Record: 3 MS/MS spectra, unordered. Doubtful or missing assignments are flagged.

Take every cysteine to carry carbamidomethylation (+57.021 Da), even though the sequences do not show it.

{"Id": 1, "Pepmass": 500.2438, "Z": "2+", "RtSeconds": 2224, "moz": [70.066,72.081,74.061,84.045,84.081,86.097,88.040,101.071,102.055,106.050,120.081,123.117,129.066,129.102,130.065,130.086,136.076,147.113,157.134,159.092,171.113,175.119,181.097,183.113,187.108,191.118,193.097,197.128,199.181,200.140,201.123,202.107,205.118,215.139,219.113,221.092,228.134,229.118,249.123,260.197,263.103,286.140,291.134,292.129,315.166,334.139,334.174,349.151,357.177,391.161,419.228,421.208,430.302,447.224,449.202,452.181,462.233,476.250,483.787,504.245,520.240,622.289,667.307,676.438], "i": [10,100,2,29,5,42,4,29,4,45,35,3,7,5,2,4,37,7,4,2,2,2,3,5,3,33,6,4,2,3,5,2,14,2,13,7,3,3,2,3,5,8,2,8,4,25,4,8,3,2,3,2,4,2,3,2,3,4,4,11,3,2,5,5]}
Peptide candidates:
* AFDLGYQVS (prob. 99%)
Formula: C46H66N10O15 | Source protein: Indolepyruvate oxidoreductase subunit IorB (IOR)(Indolepyruvate ferredoxin oxidoreductase subunit beta) (COPRO5265_1172, B5Y9N3) | Organism: Coprothermobacter proteolyticus | Measured neutral mass: 998.473 Da
Ion assignments: 106.050 is y1; 205.118 is y2; 219.113 is b2; 334.139 is b3; 447.224 is b4; 504.245 is b5; 667.307 is b6; 88.040 is y1-H2O; 187.108 is y2-H2O; 315.166 is y3-H2O; 191.118 is a2; 419.228 is a4; 476.250 is a5; 171.113 is internal LG; 193.097 is internal GY-CO; 200.140 is internal QV-CO; 201.123 is internal DL-CO; 221.092 is internal GY; 228.134 is internal QV; 229.118 is internal DL; 263.103 is internal FD; 286.140 is internal DLG; 292.129 is internal YQ; 334.174 is internal LGY; 349.151 is internal GYQ; 449.202 is internal DLGY; 462.233 is internal LGYQ; 72.081 is imm(V); 84.045 is imm(Q-NH3); 86.097 is imm(L/I); 101.071 is imm(Q); 120.081 is imm(F); 136.076 is imm(Y)

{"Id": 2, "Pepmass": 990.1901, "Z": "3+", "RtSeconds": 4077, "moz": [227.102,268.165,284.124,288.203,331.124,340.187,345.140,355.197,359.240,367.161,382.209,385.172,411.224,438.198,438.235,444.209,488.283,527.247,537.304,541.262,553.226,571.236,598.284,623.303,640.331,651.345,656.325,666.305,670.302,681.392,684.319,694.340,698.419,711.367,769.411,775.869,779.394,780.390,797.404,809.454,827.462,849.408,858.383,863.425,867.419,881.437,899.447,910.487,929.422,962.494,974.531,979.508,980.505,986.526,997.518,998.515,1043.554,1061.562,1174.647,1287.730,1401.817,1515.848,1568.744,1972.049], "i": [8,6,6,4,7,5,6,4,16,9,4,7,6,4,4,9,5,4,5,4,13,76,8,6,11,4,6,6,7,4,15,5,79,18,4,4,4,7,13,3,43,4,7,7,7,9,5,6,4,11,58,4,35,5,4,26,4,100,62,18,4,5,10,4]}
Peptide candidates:
* ISENPVASTVPEGTADLLLSFEPLEAIR (prob. 99%)
Formula: C132H214N32O45 | Source protein: Indolepyruvate oxidoreductase subunit IorB (IOR)(Indolepyruvate ferredoxin oxidoreductase subunit beta) (COPRO5265_1172, B5Y9N3) | Organism: Coprothermobacter proteolyticus | Measured neutral mass: 2967.548 Da
Ion assignments: 288.203 is y2; 359.240 is y3; 488.283 is y4; 698.419 is y6; 827.462 is y7; 974.531 is y8; 1061.562 is y9; 1174.647 is y10; 1287.730 is y11; 1515.848 is y13; 444.209 is b4; 541.262 is b5; 640.331 is b6; 711.367 is b7; 899.447 is b9; 998.515 is b10; 1568.744 is b16; 681.392 is y6-NH3; 809.454 is y7-H2O; 1043.554 is y9-H2O; 623.303 is b6-NH3; 694.340 is b7-NH3; 780.390 is b8-H2O; 881.437 is b9-H2O; 980.505 is b10-H2O; 227.102 is internal PE; 268.165 is internal PVA; 284.124 is internal PEG; 331.124 is internal SEN; 340.187 is internal EPL; 345.140 is internal GTAD; 355.197 is internal PVAS; 382.209 is internal NPVA; 385.172 is internal PEGT; 411.224 is internal PLEA; 571.236 is internal PEGTAD

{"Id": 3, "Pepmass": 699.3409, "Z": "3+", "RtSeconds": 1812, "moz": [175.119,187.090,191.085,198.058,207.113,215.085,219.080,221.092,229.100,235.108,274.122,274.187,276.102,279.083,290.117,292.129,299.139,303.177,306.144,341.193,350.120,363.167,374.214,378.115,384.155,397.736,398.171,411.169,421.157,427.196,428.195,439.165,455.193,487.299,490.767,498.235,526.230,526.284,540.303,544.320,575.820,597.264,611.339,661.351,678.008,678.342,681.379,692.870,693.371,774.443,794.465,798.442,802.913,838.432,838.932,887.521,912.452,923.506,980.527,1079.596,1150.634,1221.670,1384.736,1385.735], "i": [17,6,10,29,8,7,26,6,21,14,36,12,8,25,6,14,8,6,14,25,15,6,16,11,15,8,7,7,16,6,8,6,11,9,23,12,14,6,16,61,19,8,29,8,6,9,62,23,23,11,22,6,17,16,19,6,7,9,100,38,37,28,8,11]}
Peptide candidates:
* AAMM[+15.9949]AGYYAAVGEIHGLAQR (prob. 55%)
* AAM[+15.9949]MAGYYAAVGEIHGLAQR (prob. 40%)
Positional isomers that this scan does not fully resolve.
Source protein: Indolepyruvate oxidoreductase subunit IorB (IOR)(Indolepyruvate ferredoxin oxidoreductase subunit beta) (COPRO5265_1172, B5Y9N3) | Organism: Coprothermobacter proteolyticus | Measured neutral mass: 2095.001 Da
Ion assignments under the best match: 175.119 is y1; 303.177 is y2; 374.214 is y3; 487.299 is y4; 544.320 is y5; 681.379 is y6; 341.193 is y6 2+; 794.465 is y7; 397.736 is y7 2+; 923.506 is y8; 980.527 is y9; 490.767 is y9 2+; 1079.596 is y10; 540.303 is y10 2+; 1150.634 is y11; 575.820 is y11 2+; 1221.670 is y12; 611.339 is y12 2+; 1384.736 is y13; 692.870 is y13 2+; 802.913 is y15 2+; 838.432 is y16 2+; 274.122 is b3; 421.157 is b4; 428.195 is b5-CH4SO; 678.008 is precursor-CH4SO 3+; 191.085 is internal M[+15.9949]A-CO; 207.113 is internal YA-CO; 219.080 is internal M[+15.9949]A; 221.092 is internal GY; 235.108 is internal YA; 276.102 is internal M[+15.9949]AG; 279.083 is internal MM[+15.9949]; 292.129 is internal AGY; 306.144 is internal YAA; 350.120 is internal AMM[+15.9949]; 384.155 is internal GYY; 398.171 is internal YYA; 439.165 is internal M[+15.9949]AGY; 455.193 is internal AGYY; 678.342 is precursor-CH4SO 3+ isotope; 693.371 is y13 2+ isotope; 838.932 is y16 2+ isotope; 1385.735 is y13 isotope

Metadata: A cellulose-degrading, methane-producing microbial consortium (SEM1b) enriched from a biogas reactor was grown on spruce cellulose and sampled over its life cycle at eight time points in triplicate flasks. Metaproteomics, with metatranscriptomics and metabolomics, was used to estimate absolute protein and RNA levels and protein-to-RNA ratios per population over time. Sample details: organism: SEM1b microbial consortium (Ruminiclostridium thermocellum, Coprothermobacter proteolyticus, Methanothermobacter thermautotrophicus and others); material: cells from culture; medium: spruce cellulose medium; time: 13 h. Proteins were cut into peptides with trypsin. MS instrument: Q Exactive | fragmentation: HCD.